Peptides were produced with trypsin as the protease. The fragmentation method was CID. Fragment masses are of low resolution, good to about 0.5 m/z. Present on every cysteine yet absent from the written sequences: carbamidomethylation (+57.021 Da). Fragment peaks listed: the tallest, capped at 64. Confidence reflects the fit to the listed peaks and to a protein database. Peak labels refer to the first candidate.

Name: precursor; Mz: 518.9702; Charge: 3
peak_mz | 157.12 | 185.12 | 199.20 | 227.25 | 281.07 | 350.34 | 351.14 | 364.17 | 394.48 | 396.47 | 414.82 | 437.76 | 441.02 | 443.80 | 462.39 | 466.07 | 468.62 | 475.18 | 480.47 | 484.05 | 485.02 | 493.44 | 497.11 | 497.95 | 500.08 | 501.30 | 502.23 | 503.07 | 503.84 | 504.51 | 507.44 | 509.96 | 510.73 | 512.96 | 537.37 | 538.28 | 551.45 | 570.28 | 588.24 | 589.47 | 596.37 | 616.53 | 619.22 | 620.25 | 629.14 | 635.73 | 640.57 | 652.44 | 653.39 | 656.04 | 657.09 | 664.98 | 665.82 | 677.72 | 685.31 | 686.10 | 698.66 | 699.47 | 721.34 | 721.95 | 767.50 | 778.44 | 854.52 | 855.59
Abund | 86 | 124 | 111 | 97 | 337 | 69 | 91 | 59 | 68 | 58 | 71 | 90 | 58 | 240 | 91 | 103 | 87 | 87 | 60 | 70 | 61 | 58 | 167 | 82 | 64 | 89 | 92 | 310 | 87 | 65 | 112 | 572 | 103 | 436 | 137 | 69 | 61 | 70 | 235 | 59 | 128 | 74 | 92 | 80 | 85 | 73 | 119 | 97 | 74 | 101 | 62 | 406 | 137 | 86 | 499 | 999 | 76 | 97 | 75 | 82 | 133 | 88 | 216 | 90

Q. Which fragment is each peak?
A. [(551.45, "y5"), (652.44, "y6 +T"), (767.50, "y7 +D"), (854.52, "y8 +S"), (596.37, "y11++ +SHI"), (664.98, "y12++ +H"), (721.34, "y13++ +L"), (227.25, "b2 +IL"), (364.17, "b3 +H"), (503.07, "b9++"), (468.62, "b13+++"), (656.04, "y12-H2O++"), (570.28, "b5-H2O"), (537.37, "b10-H2O++"), (199.20, "a2"), (351.14, "b6++ or y3"), (512.96, "prec-H2O+++"), (855.59, "y8 M+1")]

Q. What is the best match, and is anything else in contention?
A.
- ILHSHISDTSIVVK[Label:13C(6)] (very high, 99%)

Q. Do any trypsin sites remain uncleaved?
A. No.

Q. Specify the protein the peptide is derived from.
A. Keratin, type II cuticular Hb1 (Krt81, Q9ERE2), residues 249 to 262; it is shared, with other genes numbering 1.

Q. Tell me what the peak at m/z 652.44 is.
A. Peak m/z 652.44 -> y6: the last 6 residues (TSIVVK), charge 1+.